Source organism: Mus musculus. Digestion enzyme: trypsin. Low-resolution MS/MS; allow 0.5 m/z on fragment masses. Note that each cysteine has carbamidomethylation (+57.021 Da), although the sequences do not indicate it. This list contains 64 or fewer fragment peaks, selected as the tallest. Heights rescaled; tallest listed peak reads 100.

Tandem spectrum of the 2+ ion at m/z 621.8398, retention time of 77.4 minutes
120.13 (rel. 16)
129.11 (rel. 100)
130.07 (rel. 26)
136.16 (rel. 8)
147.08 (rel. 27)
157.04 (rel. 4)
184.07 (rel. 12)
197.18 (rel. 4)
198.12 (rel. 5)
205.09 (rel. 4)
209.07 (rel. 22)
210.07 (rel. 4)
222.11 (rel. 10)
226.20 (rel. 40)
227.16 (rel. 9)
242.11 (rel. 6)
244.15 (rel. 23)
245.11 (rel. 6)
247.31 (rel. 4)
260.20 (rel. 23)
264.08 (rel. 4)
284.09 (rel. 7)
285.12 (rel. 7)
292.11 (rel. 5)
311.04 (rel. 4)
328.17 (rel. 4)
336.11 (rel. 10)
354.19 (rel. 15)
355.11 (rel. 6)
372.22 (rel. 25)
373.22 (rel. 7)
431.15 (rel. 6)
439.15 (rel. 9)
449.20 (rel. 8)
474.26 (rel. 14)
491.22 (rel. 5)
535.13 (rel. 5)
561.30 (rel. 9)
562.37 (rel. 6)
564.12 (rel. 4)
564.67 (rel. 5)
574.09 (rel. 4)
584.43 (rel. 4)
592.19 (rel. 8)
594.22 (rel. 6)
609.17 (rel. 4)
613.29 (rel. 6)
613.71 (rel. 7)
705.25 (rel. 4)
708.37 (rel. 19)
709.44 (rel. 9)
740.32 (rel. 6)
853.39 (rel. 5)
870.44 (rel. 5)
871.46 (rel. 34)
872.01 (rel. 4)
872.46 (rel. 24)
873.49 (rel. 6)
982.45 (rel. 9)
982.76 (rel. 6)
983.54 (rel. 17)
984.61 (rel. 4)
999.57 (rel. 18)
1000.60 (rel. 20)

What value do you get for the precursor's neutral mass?
1241.665 Da, obtained as 2 × (m/z − 1.00728).

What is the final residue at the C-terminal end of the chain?
Lysine (K)

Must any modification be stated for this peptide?
None.

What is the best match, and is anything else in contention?
DKQYFSTLIK
Estimated probability: 99%
Other possibilities: nothing close

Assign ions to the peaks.
Imm-F 120.13, y1-H2O 129.11, Imm-Y 136.16, y1 147.08, b2-H2O 226.20, y2-H2O 242.11, b2 244.15, y2 260.20, b3-H2O 354.19, b3 372.22, y4 474.26, b4 535.13, y5 561.30, y6 708.37, y6 isotope 709.44, b7 870.44, y7 871.46, y8-NH3 982.45, b8 983.54, b8 isotope 984.61, y8 999.57

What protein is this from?
Chitinase-3-like protein 1 (Chi3l1, Q61362), residues 155 to 164.

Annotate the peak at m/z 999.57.
Ion: y8. m/z: 999.57. Corresponds to the last 8 residues (QYFSTLIK), charge 1+.